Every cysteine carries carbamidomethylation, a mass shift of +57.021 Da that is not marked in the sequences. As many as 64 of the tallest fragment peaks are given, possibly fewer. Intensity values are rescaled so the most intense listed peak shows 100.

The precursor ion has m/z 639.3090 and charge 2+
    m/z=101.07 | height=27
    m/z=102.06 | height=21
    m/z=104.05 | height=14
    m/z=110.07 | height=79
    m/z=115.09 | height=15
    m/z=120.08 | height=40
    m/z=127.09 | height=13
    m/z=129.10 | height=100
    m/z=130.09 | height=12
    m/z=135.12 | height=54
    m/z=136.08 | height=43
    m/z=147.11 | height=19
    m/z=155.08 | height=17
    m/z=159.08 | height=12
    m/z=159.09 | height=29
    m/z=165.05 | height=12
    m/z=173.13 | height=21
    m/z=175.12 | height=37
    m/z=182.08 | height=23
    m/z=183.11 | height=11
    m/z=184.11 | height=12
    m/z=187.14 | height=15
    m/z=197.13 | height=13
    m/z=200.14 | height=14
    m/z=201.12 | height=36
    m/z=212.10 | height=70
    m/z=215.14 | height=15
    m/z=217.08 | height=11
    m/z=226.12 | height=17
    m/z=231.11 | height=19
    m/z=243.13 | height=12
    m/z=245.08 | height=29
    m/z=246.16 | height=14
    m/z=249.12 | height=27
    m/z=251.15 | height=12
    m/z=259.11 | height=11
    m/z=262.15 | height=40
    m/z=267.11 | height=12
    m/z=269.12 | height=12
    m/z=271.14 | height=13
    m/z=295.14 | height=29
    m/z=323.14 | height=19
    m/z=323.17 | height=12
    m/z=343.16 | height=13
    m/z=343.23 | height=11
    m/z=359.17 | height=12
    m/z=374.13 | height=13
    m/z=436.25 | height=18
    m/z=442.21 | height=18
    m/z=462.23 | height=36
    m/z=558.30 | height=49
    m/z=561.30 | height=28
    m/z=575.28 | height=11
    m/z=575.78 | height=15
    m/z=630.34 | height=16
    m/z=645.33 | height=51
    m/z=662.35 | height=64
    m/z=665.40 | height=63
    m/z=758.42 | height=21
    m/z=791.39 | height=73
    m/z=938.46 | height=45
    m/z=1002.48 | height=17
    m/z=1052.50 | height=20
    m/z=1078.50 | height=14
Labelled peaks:
y1 +R: 175.12
y2 +S: 262.15
y4 +AE: 462.23
y5 +V: 561.30
y6 +T: 662.35
y7 +E: 791.39
y8 +F: 938.46
y9 +N: 1052.50
y10^2 +P: 575.28
b3 +AGP: 226.12
b4-NH3: 323.14
a2: 101.07
internal-GPN: 269.12
internal-PNF: 359.17
imm. E: 102.06
imm. F: 120.08
y10^2 isotope: 575.78
Potential peptides:
  AGPNFETVAESR | 99%
Mods: none
Precursor mass error: -1.0 ppm
Share of listed intensity explained: 31%
Bond coverage: 9 of 11
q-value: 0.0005

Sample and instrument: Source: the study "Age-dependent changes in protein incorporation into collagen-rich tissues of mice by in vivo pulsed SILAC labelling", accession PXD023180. Species: Mus musculus. Conditions of this sample: treatment: pulsed SILAC heavy lysine diet. The protease here was trypsin. The fragments were produced by HCD.